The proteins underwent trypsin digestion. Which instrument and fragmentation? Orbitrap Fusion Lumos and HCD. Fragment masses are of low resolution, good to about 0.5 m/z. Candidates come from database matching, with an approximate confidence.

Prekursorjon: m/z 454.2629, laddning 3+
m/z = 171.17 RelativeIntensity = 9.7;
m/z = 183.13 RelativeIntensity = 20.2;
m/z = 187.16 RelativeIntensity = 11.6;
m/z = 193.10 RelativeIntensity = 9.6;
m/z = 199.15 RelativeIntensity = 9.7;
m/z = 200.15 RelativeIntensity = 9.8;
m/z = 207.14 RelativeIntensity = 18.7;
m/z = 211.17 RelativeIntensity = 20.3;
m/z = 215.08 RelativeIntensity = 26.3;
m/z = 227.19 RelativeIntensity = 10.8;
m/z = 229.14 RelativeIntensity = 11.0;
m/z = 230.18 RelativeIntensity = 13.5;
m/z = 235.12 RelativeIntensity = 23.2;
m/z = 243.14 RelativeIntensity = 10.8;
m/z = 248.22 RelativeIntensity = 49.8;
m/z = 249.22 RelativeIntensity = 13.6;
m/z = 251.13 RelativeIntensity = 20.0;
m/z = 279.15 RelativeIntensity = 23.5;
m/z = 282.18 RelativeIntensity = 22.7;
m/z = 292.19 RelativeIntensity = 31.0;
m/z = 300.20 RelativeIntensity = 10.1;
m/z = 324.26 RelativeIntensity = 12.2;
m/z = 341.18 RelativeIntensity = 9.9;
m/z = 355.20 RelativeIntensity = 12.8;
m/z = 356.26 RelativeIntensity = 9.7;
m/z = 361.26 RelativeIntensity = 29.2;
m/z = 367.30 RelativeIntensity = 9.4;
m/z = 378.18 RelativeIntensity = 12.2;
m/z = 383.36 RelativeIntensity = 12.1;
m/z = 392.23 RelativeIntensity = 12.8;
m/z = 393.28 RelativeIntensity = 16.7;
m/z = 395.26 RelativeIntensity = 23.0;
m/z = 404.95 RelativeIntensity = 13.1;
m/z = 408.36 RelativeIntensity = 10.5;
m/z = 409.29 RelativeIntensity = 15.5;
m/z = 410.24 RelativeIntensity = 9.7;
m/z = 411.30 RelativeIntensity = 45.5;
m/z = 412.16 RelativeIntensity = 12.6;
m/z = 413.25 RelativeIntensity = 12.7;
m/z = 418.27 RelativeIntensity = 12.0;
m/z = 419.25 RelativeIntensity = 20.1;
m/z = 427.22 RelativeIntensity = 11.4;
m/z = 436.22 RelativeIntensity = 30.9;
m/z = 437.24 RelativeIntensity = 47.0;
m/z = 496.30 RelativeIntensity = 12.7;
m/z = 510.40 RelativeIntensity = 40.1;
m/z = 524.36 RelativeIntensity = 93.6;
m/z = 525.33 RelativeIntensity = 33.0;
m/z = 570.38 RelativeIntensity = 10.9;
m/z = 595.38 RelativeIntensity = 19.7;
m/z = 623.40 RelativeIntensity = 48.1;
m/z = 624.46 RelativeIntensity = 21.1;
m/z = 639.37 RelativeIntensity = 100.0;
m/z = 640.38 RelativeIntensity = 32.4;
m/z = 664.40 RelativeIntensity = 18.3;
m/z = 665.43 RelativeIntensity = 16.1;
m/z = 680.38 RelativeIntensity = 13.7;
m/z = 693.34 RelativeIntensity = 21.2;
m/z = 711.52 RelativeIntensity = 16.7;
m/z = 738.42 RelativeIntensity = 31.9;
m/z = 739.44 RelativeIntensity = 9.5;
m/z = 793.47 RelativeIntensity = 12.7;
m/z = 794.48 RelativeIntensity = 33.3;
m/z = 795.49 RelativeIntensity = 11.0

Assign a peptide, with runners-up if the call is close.
IPIAEVVDYITK [0.99]

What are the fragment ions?
183.13 a2; 211.17 b2; 230.18 y2-H2O; 248.22 y2; 324.26 b3; 361.26 y3; 367.30 a4; 395.26 b4; 419.25 y7^2 or b8^2; 496.30 a5; 524.36 y4 or b5; 623.40 b6; 639.37 y5; 640.38 y5 13C; 738.42 y6; 739.44 y6 13C

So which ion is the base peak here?
The signal at m/z 639.37 is annotated y5: the last 5 residues (DYITK), charge 1+.

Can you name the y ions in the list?
y2, y3, y5 and y6.